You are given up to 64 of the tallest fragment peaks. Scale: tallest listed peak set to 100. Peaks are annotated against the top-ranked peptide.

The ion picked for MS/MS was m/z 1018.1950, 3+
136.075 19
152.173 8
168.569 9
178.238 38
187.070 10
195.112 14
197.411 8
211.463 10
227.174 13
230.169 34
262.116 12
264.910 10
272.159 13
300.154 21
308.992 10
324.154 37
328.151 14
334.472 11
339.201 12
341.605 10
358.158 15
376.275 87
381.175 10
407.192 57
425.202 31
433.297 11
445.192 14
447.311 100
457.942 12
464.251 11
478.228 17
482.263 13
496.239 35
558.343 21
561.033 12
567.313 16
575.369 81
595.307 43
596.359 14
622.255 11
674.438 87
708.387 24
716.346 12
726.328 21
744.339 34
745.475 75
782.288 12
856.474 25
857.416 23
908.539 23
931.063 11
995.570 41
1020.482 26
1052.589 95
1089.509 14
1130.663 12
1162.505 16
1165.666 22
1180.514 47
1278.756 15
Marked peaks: y2 447.311; y8 1052.589; y1 376.275; y4 674.438; y3 575.369; y5 745.475; b10 1180.514; int(PPETAV) 595.307; y7 995.570; int(PPE) 324.154; int(PPETA) 496.239; b7 744.339; cleaved tag 230.169; int(PPET) 425.202; b9 1020.482; y6 908.539; b8 857.416; y9 1165.666; b7-18 726.328; y3-17 558.343; b3 300.154; imm(Y) 136.075; b10-18 1162.505; int(DEI) 358.158; y10 1278.756; int(LSDE) 445.192; int(PET) 328.151; int(PP) 195.112; a3 272.159; b5-18 482.263; int(IL) 227.174; a7 716.346; b2 187.070
Candidates, best first:
1) EGILSDEIYC[+57.0215]PPETAVLLGSYAVQAK[+229.1629] (confidence 99%)
Formula: C134[13C]4H219N30[15N]O44S; Calculated mass: 3051.5677 Da; Precursor mass error: -1.5 ppm; Explained intensity: 74%; Bonds covered: 16 of 25; Order not shown by the fragments: E1-G2, L4-E7, P11-V16

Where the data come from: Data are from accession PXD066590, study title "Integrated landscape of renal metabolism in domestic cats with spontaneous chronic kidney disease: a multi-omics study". Taxon: Felis catus. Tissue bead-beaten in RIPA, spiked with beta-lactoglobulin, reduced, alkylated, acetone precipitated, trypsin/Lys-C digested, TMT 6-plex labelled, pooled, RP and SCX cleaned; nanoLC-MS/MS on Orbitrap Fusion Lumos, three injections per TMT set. Digestion of the proteins employed trypsin. Data acquired on Orbitrap Fusion Lumos.